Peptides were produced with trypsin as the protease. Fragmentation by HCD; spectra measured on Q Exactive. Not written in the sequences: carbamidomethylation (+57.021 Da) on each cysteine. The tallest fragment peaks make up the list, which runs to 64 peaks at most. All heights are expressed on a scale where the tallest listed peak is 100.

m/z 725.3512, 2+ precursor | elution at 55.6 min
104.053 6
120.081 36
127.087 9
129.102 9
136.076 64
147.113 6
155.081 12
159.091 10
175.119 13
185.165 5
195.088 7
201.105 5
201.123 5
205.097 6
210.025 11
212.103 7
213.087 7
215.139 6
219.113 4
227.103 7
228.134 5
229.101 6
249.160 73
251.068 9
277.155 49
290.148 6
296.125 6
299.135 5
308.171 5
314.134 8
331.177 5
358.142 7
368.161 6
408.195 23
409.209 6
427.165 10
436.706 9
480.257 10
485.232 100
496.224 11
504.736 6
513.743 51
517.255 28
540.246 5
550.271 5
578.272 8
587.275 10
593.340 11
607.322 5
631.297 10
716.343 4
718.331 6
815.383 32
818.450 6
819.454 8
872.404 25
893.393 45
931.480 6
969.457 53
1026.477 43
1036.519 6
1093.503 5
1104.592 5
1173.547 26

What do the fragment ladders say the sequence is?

Neutral mass 1448.688 Da (precursor m/z 725.3512, 2+).

y series, reading in from the C-terminus, initial value water plus a proton (19.018):
y1 175.119: +156.101 = R
y ion 517.255: +342.136 = residues left unassigned
y ion 631.297: +114.042 = N
y ion 718.331: +87.034 = S
y ion 815.383: +97.052 = P
y ion 872.404: +57.021 = G
y ion 969.457: +97.053 = P
y ion 1026.477: +57.020 = G
y ion 1173.547: +147.070 = F
Remaining mass between the last y ion and MH+: 276.15 = possibly L/I + Y

From these steps alone: [276.15 Da]FGPGPSN[342.136 Da]R.

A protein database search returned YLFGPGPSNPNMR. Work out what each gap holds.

- YL: calculated 276.147, observed 276.15
- PNM: calculated 342.136, observed 342.136
The whole peptide comes to 1448.687 Da, against 1448.688 measured.

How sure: confident, 99%
Peaks accounted for:
485.232 → y9²⁺
249.160 → a2
136.076 → immonium Y
969.457 → y9
513.743 → y10²⁺
277.155 → b2
1026.477 → y10
120.081 → immonium F
815.383 → y7
517.255 → y4
1173.547 → y11
872.404 → y8
408.195 → y7²⁺
175.119 → y1
155.081 → GP internal
631.297 → y5
587.275 → y11²⁺
127.087 → GP-CO internal
436.706 → y8²⁺
578.272 → y11-H2O²⁺
212.103 → NP internal
718.331 → y6
504.736 → y10-H2O²⁺
104.053 → immonium M
205.097 → FG internal
299.135 → PSN internal
716.343 → precursor-H2O²⁺